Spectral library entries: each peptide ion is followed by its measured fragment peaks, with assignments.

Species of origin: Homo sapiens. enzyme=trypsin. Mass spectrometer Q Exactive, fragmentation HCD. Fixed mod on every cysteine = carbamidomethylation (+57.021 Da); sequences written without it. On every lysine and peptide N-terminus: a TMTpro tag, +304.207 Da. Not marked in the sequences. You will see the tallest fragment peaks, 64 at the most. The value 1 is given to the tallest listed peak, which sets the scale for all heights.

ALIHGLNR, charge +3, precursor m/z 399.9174
101.071   0.02
110.072   1.00 = imm H
112.087   0.04 = imm R-NH3
113.071   0.02
115.087   0.01
116.071   0.02
120.069   0.01
120.081   0.03
138.066   0.01
143.118   0.07 = internal-GL-CO
157.072   0.03
158.092   0.04 = y1-NH3+
159.091   0.01
166.061   0.03
167.093   0.02 = internal-HG-CO
171.113   0.04 = internal-GL
175.119   0.18 = y1+
195.088   0.11 = internal-HG
212.103   0.02
213.087   0.01
213.098   0.01
230.170   0.02
234.124   0.01
238.082   0.02
251.150   0.02 = internal-IH
255.109   0.06
262.164   0.01
272.135   0.12 = y2-NH3+
285.156   0.01 = internal-GLN
289.162   0.03 = y2+
290.162   0.05
298.667   0.17 = y5++
304.230   0.01
305.214   0.07 = tag ion
308.171   0.05 = internal-IHG
321.209   0.04
323.225   0.02
348.257   0.11 = a1+
359.156   0.01
370.242   0.01 = b4++
375.249   0.03
376.251   0.68 = b1+
385.219   0.02 = y3-NH3+
402.246   0.04 = y3+
422.214   0.03 = internal-HGLN
424.230   0.03
424.272   0.02
425.213   0.02
439.241   0.02
440.224   0.01
442.241   0.06 = y4-NH3+
459.267   0.55 = y4+
461.341   0.10 = a2+
488.330   0.03
489.335   0.56 = b2+
536.294   0.02
562.272   0.02
574.425   0.04 = a3+
579.299   0.05 = y5-NH3+
596.326   0.27 = y5+
602.419   0.13 = b3+
709.410   0.07 = y6+
822.494   0.04 = y7+
893.533   0.02
Match confidence: 0.99

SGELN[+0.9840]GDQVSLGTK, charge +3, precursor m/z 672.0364
101.071   0.13 = imm Q
102.055   0.04 = imm E
110.072   0.15
120.081   0.12
136.076   0.12
145.061   0.07 = internal-N[+0.9840]G-CO
173.056   0.15 = internal-N[+0.9840]G
173.128   0.18 = internal-SL-CO
175.119   0.07
183.113   0.06 = internal-SL-H2O
187.108   0.06 = internal-VS
198.087   0.05
201.123   0.08 = internal-SL
203.066   0.05
216.098   0.05 = internal-DQ-CO
219.149   0.04
226.081   0.04
229.118   0.04 = internal-LN[+0.9840]
230.170   0.20
232.177   0.04
233.180   0.07
244.093   0.16 = internal-DQ
270.072   0.06
288.082   0.40 = internal-N[+0.9840]GD
296.193   0.09 = y3-H2O++
297.155   0.04
298.139   0.11
305.109   0.14
305.214   0.17 = tag ion
351.220   0.14
385.171   0.06
388.288   0.07
392.246   0.13 = b1+
401.166   0.07 = internal-LN[+0.9840]GD
404.283   0.05
416.141   0.13 = internal-N[+0.9840]GDQ
434.257   0.09
449.268   0.09 = b2+
450.317   0.04
451.320   0.55 = y1+
517.366   0.05
550.315   0.12 = a3+
552.367   0.23 = y2+
563.299   0.22
577.305   0.06
578.310   0.99 = b3+
588.404   0.05
591.378   0.18 = y3-H2O+
598.389   0.11
608.384   0.05
609.389   0.70 = y3+
663.400   0.14 = a4+
690.390   0.04
691.394   1.00 = b4+
722.473   0.15 = y4+
791.495   0.10 = y5-H2O+
806.421   0.20 = b5+
809.505   0.26 = y5+
841.472   0.05
863.443   0.17 = b6+
960.459   0.04 = b7-H2O+
978.469   0.33 = b7+
1078.537   0.05 = a8+
1106.528   0.16 = b8+
Match confidence: 0.99

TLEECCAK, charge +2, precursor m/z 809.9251
110.071   0.29
161.807   0.19
175.119   0.28
179.169   0.08
197.128   0.08
230.170   0.73
232.177   0.23
233.180   0.34
243.134   0.08 = internal-LE
248.194   0.12
253.129   0.08
304.160   0.16
305.214   0.77 = tag ion
323.225   0.10
336.687   0.09
362.084   0.12
362.235   0.22
362.271   0.10
376.251   0.08
378.267   0.25 = a1+
388.288   0.19
406.262   1.00 = b1+
409.181   0.11
409.378   0.10
451.319   0.85 = y1+
489.336   0.07
491.349   0.15 = a2+
501.333   0.08 = b2-H2O+
508.342   0.13
519.346   0.37 = b2+
522.357   0.35 = y2+
534.707   0.12
620.394   0.18 = a3+
647.243   0.17
648.388   0.68 = b3+
682.387   0.32 = y3+
710.143   0.08
749.432   0.17 = a4+
763.394   0.08
776.955   0.09
777.431   0.59 = b4+
804.872   0.08
842.417   0.44 = y4+
844.424   0.10
851.212   0.08
909.464   0.17 = a5+
937.464   0.37 = b5+
971.463   0.33 = y5+
1006.480   0.08
1069.492   0.22 = a6+
1097.493   0.29 = b6+
1100.499   0.19 = y6+
1168.524   0.21 = b7+
1186.543   0.07
1213.578   0.21 = y7+
1234.564   0.09
1314.630   0.22
1440.686   0.13
1444.706   0.09
1446.694   0.13
1457.700   0.29
1458.703   0.78
1461.722   0.58
1463.722   0.54
Match confidence: 0.99

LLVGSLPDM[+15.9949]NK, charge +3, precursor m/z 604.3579
101.071   0.05
102.055   0.04
110.072   0.11
120.081   0.21
136.076   0.12
159.092   0.04
167.082   0.04
173.128   0.04
175.119   0.07
182.045   0.07
185.092   0.17 = internal-PD-CO
200.139   0.19
213.087   0.40 = internal-PD
226.118   0.05
228.134   0.19
230.170   0.25
232.177   0.04
233.180   0.09
263.069   0.08 = internal-DM[+15.9949]
296.124   0.05
305.214   0.45 = tag ion
321.209   0.11
323.224   0.05
341.218   0.11
352.196   0.06
356.703   0.05 = y3++
360.122   0.10 = internal-PDM[+15.9949]
382.217   0.04
388.287   0.31
390.303   0.22 = a1+
417.292   0.04
418.298   0.95 = b1+
430.743   0.13 = y5-CH4SO++
437.249   0.07
450.317   0.04
451.319   0.67 = y1+
461.305   0.04
462.742   0.15 = y5++
503.387   0.07 = a2+
530.381   0.05
531.382   1.00 = b2+
548.336   0.07 = y2-NH3+
550.388   0.07
564.404   0.05
565.363   0.42 = y2+
602.455   0.05 = a3+
609.389   0.08
630.450   0.42 = b3+
648.399   0.22 = y3-CH4SO+
652.363   0.05
686.470   0.04
687.472   0.45 = b4+
712.396   0.08 = y3+
746.509   0.18 = a5+
756.495   0.50 = b5-H2O+
763.426   0.21 = y4-CH4SO+
774.504   0.56 = b5+
827.423   0.10 = y4+
859.593   0.08 = a6+
860.479   0.23 = y5-CH4SO+
869.585   0.07
870.576   0.05
887.585   0.04 = b6+
924.474   0.07 = y5+
Match confidence: 0.99

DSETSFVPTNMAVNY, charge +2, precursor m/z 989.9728
110.072   0.08
120.081   0.88 = imm F
136.076   0.12 = imm Y
143.118   0.09 = internal-AV-CO
144.102   0.07
171.113   0.15 = internal-AV
175.119   0.05
181.097   0.17 = internal-PT-H2O
182.081   0.06 = y1+
199.108   0.11 = internal-PT
203.085   0.06 = internal-MA
214.119   0.11 = internal-VN
216.066   0.06
216.098   0.07 = internal-TN
230.170   0.11
233.180   0.05
237.087   0.08
246.091   0.17 = internal-NM
250.119   0.07
262.071   0.14
279.097   0.15 = y2-NH3+
285.156   0.12 = internal-AVN
286.139   0.05
295.140   0.32 = internal-PTN-H2O
296.124   0.15 = y2+
305.214   0.08 = tag ion
313.150   0.61 = internal-PTN
317.128   0.13 = internal-NMA
368.193   0.10
384.187   0.05
394.690   0.12
403.696   0.08
416.196   0.17 = internal-NMAV
420.242   0.23 = b1+
439.230   0.07
444.191   0.32 = internal-PTNM
451.320   0.22
470.207   0.12
477.230   0.06
480.191   0.05
487.233   0.10
492.216   0.33
497.218   0.05
498.201   0.13
507.274   0.09 = b2+
515.228   0.25 = internal-PTNMA
580.363   0.05
608.321   0.05 = a3+
614.297   0.06 = internal-PTNMAV
636.316   0.22 = b3+
719.350   0.07 = b4-H2O+
737.364   0.24 = b4+
796.401   0.07 = a5+
806.385   0.49 = b5-H2O+
824.395   0.64 = b5+
925.456   0.09
943.469   0.39 = a6+
953.453   0.54 = b6-H2O+
970.466   0.05
971.464   0.99 = b6+
1042.538   0.18 = a7+
1052.520   0.05 = b7-H2O+
1069.529   0.05
1070.532   1.00 = b7+
Match confidence: 0.99